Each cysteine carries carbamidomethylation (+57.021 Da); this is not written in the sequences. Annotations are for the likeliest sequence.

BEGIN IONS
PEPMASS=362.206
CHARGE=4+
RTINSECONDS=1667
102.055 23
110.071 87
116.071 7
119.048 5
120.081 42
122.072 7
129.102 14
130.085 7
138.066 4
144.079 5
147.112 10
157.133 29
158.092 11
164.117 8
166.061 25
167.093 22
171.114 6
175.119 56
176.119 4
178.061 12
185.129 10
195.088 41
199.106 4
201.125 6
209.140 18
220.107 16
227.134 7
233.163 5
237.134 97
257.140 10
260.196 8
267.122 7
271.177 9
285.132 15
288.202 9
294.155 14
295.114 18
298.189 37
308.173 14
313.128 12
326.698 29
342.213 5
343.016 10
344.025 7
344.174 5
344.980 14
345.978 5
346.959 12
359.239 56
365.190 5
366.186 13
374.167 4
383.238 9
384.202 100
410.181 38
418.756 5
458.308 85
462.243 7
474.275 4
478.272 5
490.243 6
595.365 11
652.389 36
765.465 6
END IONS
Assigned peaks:
102.055	E immonium
110.071	H immonium
120.081	F immonium
157.133	int. AL-CO
158.092	y1-NH3
167.093	int. GH-CO
171.114	int. LG
175.119	y1
185.129	int. AL
195.088	int. GH
209.140	a2
237.134	b2
257.140	int. HF-CO
271.177	y2-NH3
285.132	int. HF
288.202	y2
294.155	int. GHV
298.189	y5^2+
308.173	int. LGH
326.698	y6^2+
342.213	y3-NH3
359.239	y3
365.190	int. GHVA
366.186	b3-H2O
374.167	int. FPE
383.238	y7^2+
384.202	b3
418.756	y8^2+
458.308	y4
474.275	y9-H2O^2+
595.365	y5
652.389	y6
765.465	y7
First choice: VHFPEALGHVALR
Estimated confidence: very strong
Alternatives: none
Bonds covered: 10 of 12
Species: Mus musculus
Neutral mass: 1444.795 Da

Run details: The sample analysed here came from Mus musculus. The study asks how diabetes changes the retinal proteome and O-glycoproteome in mice. Retinas from streptozotocin-induced diabetic and vehicle-treated control mice were taken 12 weeks after injection and analysed by global GeLC-MS/MS proteomics, with a separate O-glycan enriched workflow. Recorded for this sample: strain: C57BL/6J; material: retina; extract: global proteome (no glycan enrichment). Digestion was done with trypsin. Fragmentation was carried out by HCD, with LTQ Orbitrap Velos as the instrument.